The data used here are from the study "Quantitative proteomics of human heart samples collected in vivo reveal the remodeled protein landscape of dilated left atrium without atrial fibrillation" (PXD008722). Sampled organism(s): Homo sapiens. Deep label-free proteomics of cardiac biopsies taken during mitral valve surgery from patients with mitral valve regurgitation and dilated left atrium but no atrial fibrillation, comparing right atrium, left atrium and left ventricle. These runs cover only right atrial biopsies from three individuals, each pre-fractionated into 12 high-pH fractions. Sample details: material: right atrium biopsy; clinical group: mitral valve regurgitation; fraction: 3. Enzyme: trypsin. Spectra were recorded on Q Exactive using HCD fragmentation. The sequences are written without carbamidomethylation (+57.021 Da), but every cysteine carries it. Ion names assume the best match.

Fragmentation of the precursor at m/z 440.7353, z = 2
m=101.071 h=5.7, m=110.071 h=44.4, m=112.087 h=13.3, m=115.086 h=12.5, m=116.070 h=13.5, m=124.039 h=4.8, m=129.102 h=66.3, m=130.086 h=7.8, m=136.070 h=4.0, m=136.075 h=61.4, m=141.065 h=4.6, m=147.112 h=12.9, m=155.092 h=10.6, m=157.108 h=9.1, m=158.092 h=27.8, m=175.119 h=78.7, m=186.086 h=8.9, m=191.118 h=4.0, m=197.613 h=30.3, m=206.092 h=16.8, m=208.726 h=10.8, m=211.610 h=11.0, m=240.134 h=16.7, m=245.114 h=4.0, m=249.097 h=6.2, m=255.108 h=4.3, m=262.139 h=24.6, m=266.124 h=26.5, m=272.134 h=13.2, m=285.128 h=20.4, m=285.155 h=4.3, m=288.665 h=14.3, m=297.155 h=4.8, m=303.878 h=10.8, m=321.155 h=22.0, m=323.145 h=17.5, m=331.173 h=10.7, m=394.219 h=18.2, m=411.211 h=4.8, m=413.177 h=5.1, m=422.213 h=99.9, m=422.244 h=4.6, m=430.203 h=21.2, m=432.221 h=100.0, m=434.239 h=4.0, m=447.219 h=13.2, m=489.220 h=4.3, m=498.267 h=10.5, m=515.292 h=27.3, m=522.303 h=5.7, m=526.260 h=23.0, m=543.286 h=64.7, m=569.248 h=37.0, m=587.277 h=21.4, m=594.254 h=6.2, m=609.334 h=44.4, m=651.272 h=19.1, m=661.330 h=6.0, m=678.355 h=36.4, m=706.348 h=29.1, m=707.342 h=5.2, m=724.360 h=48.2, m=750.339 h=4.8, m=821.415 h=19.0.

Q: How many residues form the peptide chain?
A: Number of residues: 7.

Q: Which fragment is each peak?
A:
y1	175.119
y4	522.303
y5	609.334
y6	724.360
b2	272.134
b4	430.203
b5	543.286
b6	706.348
y1-H2O	157.108
y1-NH3	158.092
y2-NH3	321.155
y3-NH3	434.239
b2-NH3	255.108
b4-NH3	413.177
b5-NH3	526.260
a3	331.173
a5	515.292
a6	678.355
prec-NH3(2+)	432.221
imm. R-NH3	112.087
imm. Y	136.075

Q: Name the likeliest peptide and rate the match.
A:
* RDSALYR [99%]

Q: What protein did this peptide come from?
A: Junctional adhesion molecule C (JAM3, Q9BX67), residues 108 to 114.

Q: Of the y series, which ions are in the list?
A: y1, y4, y5 and y6.

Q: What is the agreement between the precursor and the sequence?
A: Expected m/z 440.7354; deviation -0.2 ppm.

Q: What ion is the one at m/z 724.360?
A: The peak at m/z 724.360 is assigned to y6, which represents the last 6 residues (DSALYR), charge 1+.